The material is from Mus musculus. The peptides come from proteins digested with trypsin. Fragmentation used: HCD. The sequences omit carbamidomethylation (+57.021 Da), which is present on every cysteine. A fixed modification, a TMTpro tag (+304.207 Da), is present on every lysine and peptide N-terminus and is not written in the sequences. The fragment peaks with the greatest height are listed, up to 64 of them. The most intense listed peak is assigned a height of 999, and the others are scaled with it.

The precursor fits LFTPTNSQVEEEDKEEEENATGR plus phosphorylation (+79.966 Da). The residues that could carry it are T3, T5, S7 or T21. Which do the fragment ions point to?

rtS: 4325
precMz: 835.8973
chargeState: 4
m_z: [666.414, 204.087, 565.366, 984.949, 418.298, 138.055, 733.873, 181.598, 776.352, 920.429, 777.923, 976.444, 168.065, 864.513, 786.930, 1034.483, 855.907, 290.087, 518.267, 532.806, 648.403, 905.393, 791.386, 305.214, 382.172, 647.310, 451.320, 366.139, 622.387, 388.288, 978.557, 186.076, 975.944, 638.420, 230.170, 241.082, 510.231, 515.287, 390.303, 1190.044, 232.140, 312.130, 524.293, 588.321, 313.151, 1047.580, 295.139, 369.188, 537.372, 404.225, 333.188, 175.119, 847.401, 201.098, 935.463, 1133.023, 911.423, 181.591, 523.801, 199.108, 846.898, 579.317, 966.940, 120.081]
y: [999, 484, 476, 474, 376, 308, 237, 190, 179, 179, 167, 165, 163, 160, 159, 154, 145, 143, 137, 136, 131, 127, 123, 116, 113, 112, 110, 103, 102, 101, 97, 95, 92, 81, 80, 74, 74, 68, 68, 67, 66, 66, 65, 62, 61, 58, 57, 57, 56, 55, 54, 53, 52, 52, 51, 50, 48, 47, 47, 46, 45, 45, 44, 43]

S7 carries the modification: LFTPTNS[Phospho]QVEEEDKEEEENATGR. Placement on S7 fits b5 at 864.513 and b6 at 978.557; placement on T5 does not. The assignment to S7 agrees with b3 at 666.414, b5 at 864.513 and b6 at 978.557, while the assignment to T3 does not. It is S7, and not T21, that fits y10²⁺ at 733.873, y7 at 776.352 and y14²⁺ at 984.949.

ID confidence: almost certain, 99%
Peak annotations:
y1 +R: 175.119
y2 +G: 232.140
y3 +T: 333.188
y4 +A: 404.225
y5 +N: 518.267
y6 +E: 647.310
y7 +E: 776.352
y8 +E: 905.393
y10²⁺ +KE: 733.873
y11²⁺ +D: 791.386
y12²⁺ +E: 855.907
y13²⁺ +E: 920.429
y14²⁺ +E: 984.949
y15²⁺ +V: 1034.483
b1 +L: 418.298
b2 +F: 565.366
b3 +T: 666.414
b5 +PT: 864.513
b6 +N: 978.557
y12-H2O²⁺: 846.898
y12-NH3²⁺: 847.401
y13-H2O²⁺: 911.423
y14-H2O²⁺: 975.944
y14-NH3²⁺: 976.444
y17-H3PO4²⁺: 1133.023
y18-H3PO4²⁺: 1190.044
b3-H2O: 648.403
b7-H3PO4: 1047.580
a1: 390.303
a2: 537.372
a3: 638.420
TP internal: 199.108
PTN-H2O internal: 295.139
PTN internal: 313.151
immonium F: 120.081
tag ion: 305.214